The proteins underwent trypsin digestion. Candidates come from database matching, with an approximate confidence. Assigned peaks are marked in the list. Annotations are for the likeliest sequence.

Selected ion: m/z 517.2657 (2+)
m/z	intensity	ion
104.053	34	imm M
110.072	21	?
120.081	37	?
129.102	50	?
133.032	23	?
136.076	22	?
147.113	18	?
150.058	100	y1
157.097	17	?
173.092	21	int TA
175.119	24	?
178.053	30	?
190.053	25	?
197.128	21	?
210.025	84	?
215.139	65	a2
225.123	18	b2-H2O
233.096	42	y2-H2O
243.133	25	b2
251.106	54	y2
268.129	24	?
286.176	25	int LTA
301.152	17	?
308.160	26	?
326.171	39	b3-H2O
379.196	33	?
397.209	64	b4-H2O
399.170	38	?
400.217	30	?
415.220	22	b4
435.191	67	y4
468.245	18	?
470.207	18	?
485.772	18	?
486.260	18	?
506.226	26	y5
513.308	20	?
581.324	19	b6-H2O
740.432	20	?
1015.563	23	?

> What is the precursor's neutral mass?
1032.517 Da, the result of (m/z minus 1.00728) times 2.

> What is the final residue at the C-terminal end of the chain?
That is methionine (M).

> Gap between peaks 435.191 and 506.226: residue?
Subtraction gives 71.035, which matches the residue mass of alanine (A) (71.037).

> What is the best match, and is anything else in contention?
{"ELTALAPSTM": "99%"}

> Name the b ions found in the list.
b2 and b4.